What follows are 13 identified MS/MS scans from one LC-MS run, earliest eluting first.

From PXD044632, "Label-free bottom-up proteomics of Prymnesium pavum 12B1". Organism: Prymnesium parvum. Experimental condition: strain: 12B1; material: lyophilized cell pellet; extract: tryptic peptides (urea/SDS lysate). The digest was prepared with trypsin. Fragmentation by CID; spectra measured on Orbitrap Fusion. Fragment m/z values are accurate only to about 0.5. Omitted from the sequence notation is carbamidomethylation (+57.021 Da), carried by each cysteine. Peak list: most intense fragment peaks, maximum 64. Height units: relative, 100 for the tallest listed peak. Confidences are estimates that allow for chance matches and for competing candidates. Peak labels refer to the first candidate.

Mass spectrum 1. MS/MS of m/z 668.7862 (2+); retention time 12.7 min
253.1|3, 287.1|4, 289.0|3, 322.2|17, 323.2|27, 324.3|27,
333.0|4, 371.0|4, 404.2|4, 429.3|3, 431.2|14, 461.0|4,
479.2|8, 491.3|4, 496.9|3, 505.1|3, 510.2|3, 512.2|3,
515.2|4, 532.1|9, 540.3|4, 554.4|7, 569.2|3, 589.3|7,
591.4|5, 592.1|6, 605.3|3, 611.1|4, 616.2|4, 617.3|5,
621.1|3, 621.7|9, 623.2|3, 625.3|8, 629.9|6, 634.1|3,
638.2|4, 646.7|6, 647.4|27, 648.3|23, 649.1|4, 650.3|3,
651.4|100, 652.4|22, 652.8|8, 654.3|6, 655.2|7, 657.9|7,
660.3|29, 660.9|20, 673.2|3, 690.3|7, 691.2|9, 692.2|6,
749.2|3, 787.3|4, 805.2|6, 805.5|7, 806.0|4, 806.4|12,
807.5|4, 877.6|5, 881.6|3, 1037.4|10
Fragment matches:
479.2 y4
647.4 y6
532.1 b5
589.3 b6
690.3 b7
515.2 b5-NH3
673.2 b7-NH3
Candidate sequences:
1. ATQCAGTPACSGR, probability 99%

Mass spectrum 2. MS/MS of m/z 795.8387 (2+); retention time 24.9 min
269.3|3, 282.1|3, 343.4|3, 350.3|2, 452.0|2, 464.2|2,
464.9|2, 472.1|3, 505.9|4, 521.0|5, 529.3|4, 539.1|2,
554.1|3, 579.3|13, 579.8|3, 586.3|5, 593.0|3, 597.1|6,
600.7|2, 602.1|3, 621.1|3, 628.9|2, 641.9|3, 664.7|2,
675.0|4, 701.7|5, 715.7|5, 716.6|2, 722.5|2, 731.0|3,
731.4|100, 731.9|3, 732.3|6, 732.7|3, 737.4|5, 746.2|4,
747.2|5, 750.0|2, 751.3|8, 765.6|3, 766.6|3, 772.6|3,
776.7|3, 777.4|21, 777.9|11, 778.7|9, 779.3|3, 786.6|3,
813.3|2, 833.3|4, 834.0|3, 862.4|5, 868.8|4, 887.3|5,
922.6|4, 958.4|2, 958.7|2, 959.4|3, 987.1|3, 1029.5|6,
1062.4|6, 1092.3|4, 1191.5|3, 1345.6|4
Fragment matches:
529.3 y5
586.3 y6
887.3 y9
958.4 y10
1029.5 y11
1062.4 b12
1191.5 b13
Candidate sequences:
1. ATTGACAADGEGEGAPR, probability 90%

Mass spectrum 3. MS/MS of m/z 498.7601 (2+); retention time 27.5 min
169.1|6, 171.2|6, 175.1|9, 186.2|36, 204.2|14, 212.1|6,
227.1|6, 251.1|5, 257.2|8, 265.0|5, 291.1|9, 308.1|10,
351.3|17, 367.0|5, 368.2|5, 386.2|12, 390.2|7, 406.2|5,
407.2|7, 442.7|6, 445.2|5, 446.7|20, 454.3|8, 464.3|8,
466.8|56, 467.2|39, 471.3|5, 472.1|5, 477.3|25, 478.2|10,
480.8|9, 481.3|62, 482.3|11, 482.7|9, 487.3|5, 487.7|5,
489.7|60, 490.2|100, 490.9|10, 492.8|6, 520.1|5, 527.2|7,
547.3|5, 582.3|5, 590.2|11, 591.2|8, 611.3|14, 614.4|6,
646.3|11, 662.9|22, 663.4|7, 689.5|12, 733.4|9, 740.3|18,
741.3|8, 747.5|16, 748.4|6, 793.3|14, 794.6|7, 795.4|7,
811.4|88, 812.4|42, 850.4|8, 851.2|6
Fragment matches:
204.2 y2
351.3 y3
464.3 y4
611.3 y5
740.3 y6
811.4 y7
406.2 y7 2+
186.2 b2
257.2 b3
386.2 b4
646.3 b6
793.3 b7
850.4 b8
169.1 b2-NH3
368.2 b4-H2O
490.2 precursor-H2O 2+
741.3 y6 iso1
812.4 y7 iso1
851.2 b8 iso1
Candidate sequences:
1. GKAEM[+15.9949]IFGK, probability 99%

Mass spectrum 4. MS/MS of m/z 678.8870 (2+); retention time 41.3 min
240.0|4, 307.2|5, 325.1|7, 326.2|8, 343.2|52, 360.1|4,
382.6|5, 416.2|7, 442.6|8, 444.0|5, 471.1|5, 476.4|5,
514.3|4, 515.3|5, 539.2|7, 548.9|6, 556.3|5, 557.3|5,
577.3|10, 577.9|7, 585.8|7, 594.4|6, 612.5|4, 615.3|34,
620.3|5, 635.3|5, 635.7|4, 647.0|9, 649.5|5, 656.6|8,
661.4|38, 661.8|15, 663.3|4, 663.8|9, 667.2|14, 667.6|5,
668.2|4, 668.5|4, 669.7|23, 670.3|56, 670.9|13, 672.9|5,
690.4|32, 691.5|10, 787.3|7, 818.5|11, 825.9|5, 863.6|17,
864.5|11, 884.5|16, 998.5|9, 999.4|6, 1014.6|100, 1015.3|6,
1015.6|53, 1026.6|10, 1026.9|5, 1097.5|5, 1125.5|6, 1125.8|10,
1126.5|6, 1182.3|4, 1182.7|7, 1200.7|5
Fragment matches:
690.4 y6
818.5 y7
1014.6 y9
585.8 y10 2+
343.2 b3
667.2 b6
863.6 b8
1026.6 b9
1125.8 b10
1182.7 b11
476.4 y4-H2O
325.1 b3-H2O
326.2 b3-NH3
649.5 b6-H2O
998.5 a9
670.3 precursor-H2O 2+
691.5 y6 iso1
864.5 b8 iso1
Candidate sequences:
1. SVRPVQPVYVGR, probability 99%

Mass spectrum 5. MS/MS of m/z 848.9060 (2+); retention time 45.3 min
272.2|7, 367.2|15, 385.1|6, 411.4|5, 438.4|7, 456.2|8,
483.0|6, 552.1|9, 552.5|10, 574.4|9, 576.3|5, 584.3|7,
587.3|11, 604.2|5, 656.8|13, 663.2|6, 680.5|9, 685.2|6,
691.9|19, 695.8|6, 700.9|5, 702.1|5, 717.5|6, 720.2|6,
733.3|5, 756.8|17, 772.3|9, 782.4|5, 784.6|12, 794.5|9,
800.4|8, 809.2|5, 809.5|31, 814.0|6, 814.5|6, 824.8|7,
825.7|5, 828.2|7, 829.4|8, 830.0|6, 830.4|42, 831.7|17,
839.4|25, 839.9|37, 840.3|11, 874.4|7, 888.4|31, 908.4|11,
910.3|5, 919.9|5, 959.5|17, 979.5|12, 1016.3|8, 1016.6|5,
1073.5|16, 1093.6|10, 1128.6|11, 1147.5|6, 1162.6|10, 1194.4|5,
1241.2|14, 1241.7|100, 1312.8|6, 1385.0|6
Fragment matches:
888.4 y8
959.5 y9
1016.6 y10
1073.5 y11
1241.7 y13
1312.8 y14
656.8 y14 2+
756.8 y16 2+
385.1 b4
456.2 b5
809.5 b10
367.2 b4-H2O
438.4 b5-H2O
663.2 b8-H2O
839.9 precursor-H2O 2+
Candidate sequences:
1. LAAEAPAGGAPSEAEEAR, probability 90%

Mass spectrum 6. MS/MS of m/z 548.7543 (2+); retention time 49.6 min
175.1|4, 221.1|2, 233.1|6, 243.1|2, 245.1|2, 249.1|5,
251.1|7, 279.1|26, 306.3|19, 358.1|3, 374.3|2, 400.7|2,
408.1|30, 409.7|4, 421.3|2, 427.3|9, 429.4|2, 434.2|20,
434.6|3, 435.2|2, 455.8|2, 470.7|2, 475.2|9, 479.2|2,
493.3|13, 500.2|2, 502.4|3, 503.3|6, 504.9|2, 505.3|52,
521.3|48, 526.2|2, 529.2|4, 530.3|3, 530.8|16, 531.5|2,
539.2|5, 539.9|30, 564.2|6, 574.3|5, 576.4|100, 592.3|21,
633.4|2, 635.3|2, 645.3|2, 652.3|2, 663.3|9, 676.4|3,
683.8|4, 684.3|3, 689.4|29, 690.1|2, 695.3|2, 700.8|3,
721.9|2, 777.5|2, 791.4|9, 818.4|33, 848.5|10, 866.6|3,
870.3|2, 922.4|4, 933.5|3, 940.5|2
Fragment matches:
175.1 y1
306.3 y2
434.2 y3
505.3 y4
576.4 y5
689.4 y6
818.4 y7
409.7 y7 2+
933.5 y8
279.1 b2
408.1 b3
521.3 b4
592.3 b5
663.3 b6
791.4 b7
922.4 b8
503.3 b4-H2O
574.3 b5-H2O
645.3 b6-H2O
251.1 a2
493.3 a4
564.2 a5
539.9 precursor-H2O 2+
Candidate sequences:
1. YDEIAAQMR, probability 99%

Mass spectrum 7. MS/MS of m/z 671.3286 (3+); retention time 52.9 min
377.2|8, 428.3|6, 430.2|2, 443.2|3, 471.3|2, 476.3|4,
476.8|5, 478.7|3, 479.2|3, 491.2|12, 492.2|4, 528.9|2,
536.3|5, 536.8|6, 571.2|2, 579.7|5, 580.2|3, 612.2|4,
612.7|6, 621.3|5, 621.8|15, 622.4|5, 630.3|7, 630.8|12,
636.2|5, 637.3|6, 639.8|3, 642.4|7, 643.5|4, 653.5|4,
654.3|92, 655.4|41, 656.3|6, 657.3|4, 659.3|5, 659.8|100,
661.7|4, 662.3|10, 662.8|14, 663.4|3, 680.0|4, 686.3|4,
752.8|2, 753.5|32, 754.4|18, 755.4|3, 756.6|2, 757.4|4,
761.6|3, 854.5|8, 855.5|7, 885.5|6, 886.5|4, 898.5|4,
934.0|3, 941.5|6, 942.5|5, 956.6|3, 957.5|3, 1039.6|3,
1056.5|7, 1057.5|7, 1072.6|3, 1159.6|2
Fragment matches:
377.2 y3
491.2 y4
654.3 y5
753.5 y6
854.5 y7
941.5 y8
1056.5 y9
528.9 y9 2+
428.3 b4
642.4 b6
885.5 b8
956.6 b9
536.3 b10 2+
630.8 b12 2+
680.0 b13 2+
637.3 y5-NH3
492.2 y4 iso1
643.5 b6 iso1
655.4 y5 iso1
754.4 y6 iso1
886.5 b8 iso1
Candidate sequences:
1. AKVETLNEADSTVYNTEK, probability 99%

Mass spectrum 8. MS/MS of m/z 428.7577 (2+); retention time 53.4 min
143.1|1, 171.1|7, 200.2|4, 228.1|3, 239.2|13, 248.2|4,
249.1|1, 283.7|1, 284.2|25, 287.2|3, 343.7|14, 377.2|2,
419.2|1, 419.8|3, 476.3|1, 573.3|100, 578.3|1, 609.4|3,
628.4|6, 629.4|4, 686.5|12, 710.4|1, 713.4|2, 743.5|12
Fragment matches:
248.2 y2
377.2 y3
573.3 y5
287.2 y5 2+
686.5 y6
343.7 y6 2+
743.5 y7
171.1 b2
284.2 b3
609.4 b6
143.1 a2
419.8 precursor-H2O 2+
Candidate sequences:
1. LGLPVETK, probability 99%

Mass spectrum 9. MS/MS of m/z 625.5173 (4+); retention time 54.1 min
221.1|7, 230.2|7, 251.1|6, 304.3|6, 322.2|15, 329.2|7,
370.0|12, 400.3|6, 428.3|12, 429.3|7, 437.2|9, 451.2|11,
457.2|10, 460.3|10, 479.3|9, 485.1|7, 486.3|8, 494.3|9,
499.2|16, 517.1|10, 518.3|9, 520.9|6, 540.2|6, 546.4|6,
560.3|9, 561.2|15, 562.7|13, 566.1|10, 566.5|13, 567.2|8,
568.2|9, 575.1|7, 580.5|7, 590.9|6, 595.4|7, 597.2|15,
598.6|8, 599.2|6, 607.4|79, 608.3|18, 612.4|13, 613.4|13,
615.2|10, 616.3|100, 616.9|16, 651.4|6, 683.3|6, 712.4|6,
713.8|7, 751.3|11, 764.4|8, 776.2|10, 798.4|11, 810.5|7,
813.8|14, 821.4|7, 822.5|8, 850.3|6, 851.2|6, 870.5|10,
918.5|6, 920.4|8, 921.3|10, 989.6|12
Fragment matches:
322.2 y2
437.2 y3
597.2 y4
798.4 y6
813.8 y13 2+
870.5 y14 2+
921.3 y15 2+
329.2 b3
400.3 b4
568.2 b16 3+
Candidate sequences:
1. RATADGSTLSLHTDDCSNCDFR, probability 90%

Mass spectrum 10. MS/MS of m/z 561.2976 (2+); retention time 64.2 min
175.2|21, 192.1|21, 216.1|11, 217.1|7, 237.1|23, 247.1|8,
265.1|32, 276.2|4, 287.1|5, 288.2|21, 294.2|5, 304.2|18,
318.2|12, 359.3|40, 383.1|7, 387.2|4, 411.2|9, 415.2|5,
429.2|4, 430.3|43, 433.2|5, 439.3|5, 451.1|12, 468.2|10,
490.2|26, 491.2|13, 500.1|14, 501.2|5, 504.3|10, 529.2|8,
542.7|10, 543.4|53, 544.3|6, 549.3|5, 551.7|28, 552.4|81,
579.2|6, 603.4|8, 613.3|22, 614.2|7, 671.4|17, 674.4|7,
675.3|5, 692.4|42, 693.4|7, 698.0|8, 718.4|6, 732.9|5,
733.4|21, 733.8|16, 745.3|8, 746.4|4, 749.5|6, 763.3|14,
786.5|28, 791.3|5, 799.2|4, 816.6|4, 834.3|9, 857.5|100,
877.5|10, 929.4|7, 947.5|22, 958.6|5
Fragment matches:
175.2 y1
288.2 y2
359.3 y3
430.3 y4
543.4 y5
671.4 y6
786.5 y7
857.5 y8
958.6 y9
265.1 b2
451.1 b4
579.2 b5
692.4 b6
763.3 b7
834.3 b8
947.5 b9
247.1 b2-H2O
318.2 b3-H2O
433.2 b4-H2O
674.4 b6-H2O
745.3 b7-H2O
929.4 b9-H2O
237.1 a2
552.4 precursor-H2O 2+
544.3 y5 iso1
693.4 b6 iso1
Candidate sequences:
1. YTADQLAAIR, probability 99%

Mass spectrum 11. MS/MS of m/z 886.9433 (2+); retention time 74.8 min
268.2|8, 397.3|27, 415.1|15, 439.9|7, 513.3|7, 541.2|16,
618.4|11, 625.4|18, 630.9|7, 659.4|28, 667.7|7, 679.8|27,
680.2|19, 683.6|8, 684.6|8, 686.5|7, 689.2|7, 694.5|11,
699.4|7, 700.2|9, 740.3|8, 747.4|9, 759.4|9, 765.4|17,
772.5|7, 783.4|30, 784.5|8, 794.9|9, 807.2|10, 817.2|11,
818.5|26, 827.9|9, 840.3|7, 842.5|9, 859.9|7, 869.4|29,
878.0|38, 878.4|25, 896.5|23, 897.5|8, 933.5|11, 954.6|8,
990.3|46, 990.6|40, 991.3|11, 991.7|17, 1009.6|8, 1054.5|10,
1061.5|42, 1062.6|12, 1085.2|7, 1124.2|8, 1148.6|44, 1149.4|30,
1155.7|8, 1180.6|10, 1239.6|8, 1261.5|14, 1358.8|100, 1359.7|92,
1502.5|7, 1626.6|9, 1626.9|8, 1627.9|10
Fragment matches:
618.4 y6
689.2 y7
818.5 y8
933.5 y9
990.3 y10
1061.5 y11
1148.6 y12
1261.5 y13
1358.8 y14
679.8 y14 2+
794.9 y16 2+
415.1 b4
625.4 b6
783.4 b8
840.3 b9
1155.7 b12
1626.6 b17
842.5 y17-H2O 2+
268.2 b3-H2O
397.3 b4-H2O
694.5 b7-H2O
765.4 b8-H2O
1239.6 b13-NH3
878.0 precursor-H2O 2+
784.5 b8 iso1
1062.6 y11 iso1
1149.4 y12 iso1
1359.7 y14 iso1
Candidate sequences:
1. ALTEPLSAGDEATDAAIK, probability 99%

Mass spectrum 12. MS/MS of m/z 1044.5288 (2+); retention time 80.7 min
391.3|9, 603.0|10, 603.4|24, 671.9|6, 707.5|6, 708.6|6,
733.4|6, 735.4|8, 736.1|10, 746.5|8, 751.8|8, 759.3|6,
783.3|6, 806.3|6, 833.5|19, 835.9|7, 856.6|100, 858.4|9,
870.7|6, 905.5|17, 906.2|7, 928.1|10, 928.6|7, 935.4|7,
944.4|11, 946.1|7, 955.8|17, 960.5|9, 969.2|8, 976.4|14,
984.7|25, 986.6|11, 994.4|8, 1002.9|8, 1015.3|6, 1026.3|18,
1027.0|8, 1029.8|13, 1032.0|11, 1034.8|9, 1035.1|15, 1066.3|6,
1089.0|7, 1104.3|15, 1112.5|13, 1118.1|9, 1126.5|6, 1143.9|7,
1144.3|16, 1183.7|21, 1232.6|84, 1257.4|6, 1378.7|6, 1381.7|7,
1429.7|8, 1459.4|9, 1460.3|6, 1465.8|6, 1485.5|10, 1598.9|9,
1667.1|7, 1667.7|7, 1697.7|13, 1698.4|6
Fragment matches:
391.3 y3
603.4 y5
759.3 y7
856.6 y8
984.7 y9
1112.5 y10
1183.7 y11
905.5 b8
976.4 b9
1232.6 b11
1598.9 b15
1697.7 b16
Candidate sequences:
1. VVVYDEEAAQQPGVLVSER, probability 90%

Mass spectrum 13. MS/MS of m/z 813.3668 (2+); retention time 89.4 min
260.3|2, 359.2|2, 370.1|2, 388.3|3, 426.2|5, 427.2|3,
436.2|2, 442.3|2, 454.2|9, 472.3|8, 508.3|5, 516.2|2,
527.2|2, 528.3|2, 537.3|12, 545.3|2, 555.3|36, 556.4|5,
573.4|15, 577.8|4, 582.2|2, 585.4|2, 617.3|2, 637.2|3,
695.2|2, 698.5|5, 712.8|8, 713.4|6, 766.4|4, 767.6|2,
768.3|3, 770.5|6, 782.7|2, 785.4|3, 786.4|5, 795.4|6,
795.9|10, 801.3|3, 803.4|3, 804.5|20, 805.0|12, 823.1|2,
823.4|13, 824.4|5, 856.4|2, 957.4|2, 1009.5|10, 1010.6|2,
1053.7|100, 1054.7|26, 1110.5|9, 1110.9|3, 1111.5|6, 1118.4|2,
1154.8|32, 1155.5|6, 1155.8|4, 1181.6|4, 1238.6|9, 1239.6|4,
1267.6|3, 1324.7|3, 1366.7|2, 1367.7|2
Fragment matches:
508.3 y4
637.2 y5
766.4 y6
823.4 y7
1009.5 y8
1110.5 y9
1181.6 y10
1238.6 y11
388.3 b3
516.2 b5
617.3 b6
803.4 b7
1118.4 b10
370.1 b3-H2O
785.4 b7-H2O
786.4 b7-NH3
804.5 precursor-H2O 2+
824.4 y7 iso1
1010.6 y8 iso1
1239.6 y11 iso1
Candidate sequences:
1. NSWGATWGEEGYIR, probability 99%